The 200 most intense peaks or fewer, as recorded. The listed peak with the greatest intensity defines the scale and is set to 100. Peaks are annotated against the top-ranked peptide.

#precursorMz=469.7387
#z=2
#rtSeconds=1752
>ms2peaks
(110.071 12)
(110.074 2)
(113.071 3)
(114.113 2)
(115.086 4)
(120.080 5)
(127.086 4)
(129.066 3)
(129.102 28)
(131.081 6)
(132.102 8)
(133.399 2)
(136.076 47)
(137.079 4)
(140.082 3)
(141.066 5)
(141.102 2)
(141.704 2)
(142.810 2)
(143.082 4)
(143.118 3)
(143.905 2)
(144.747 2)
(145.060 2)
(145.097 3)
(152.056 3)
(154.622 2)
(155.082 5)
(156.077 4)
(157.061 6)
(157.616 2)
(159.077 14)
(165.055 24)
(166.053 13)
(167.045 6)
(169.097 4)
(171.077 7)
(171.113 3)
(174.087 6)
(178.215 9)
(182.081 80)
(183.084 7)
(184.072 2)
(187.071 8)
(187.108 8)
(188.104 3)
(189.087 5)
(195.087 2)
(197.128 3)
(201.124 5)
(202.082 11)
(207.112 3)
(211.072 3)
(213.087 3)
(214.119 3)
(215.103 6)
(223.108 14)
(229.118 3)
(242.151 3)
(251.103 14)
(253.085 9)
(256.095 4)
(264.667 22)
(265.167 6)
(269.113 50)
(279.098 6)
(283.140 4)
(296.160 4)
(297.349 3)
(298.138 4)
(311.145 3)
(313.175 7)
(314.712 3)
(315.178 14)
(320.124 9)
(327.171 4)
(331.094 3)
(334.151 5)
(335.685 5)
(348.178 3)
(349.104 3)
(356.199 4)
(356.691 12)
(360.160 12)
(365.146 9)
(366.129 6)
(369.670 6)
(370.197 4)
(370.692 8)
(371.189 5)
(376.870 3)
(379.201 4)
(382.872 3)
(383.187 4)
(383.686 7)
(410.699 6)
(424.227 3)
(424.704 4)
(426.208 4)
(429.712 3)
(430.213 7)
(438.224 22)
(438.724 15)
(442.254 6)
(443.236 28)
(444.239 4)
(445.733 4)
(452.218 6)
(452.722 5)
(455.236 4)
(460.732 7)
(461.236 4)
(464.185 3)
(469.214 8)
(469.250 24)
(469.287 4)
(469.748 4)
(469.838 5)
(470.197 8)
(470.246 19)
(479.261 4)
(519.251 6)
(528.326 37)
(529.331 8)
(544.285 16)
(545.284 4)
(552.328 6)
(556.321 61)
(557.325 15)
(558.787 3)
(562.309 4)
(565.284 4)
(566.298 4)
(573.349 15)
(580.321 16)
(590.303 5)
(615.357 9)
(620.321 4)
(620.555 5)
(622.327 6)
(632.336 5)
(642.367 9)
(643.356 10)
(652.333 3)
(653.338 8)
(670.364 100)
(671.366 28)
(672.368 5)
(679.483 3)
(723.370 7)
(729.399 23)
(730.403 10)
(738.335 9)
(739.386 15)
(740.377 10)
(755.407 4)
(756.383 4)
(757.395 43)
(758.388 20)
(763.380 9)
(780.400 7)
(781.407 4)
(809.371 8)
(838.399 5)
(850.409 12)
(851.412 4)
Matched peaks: 670.36 -> b6 | 182.08 -> y1 | 556.32 -> b5 | 269.11 -> y2 | 136.08 -> imm Y | 757.40 -> b7 | 528.33 -> a5 | 671.37 -> b6 13C | 443.24 -> b4 | 729.40 -> a7 | 557.33 -> b5 13C | 739.39 -> b7-H2O | 251.10 -> y2-H2O | 315.18 -> b3 | 159.08 -> b2 | 850.41 -> y7-NH3 | 202.08 -> internal NS | 730.40 -> a7 13C | 642.37 -> a6 | 365.15 -> y3-H2O | 763.38 -> y6-NH3 | 529.33 -> a5 13C | 370.69 -> b7-NH3++ | 653.34 -> b6-NH3 | 460.73 -> prec-H2O++ | 780.40 -> y6 | 183.08 -> y1 13C | 174.09 -> internal NS-CO | 131.08 -> a2 | 366.13 -> y3-NH3 | 141.07 -> b2-H2O | 335.69 -> b6++ | 672.37 -> b6 13C2 | 444.24 -> b4 13C | 137.08 -> imm Y 13C | 379.20 -> b7++ | 851.41 -> y7-NH3 13C | 426.21 -> b4-NH3 | 370.20 -> b7-H2O++ | 461.24 -> prec-H2O++ 13C | 781.41 -> y6 13C | 327.17 -> b6-NH3++ | 242.15 -> internal QI | 184.07 -> internal NS-H2O
Hits:
1. ASRQINSY (confidence 99%)
Mods: none | Monoisotopic mass: 937.4617 Da | Backbone bonds with an ion: 6 of 7 | Protein match: Corticosteroid-binding globulin (SERPINA6, P08185) | Location: 166-173 | Protein's organism: Homo sapiens | Precursor neutral mass: 937.463 Da | Order not fixed by the main ion series: A1-S2

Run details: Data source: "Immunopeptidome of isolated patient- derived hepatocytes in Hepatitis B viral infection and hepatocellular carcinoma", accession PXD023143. The sample derives from Homo sapiens. Experimental condition: extract: HLA-I bound peptides (immunoprecipitation). Sample preparation did not include digestion with a protease. Instrument = Orbitrap Fusion Lumos; fragmentation = HCD.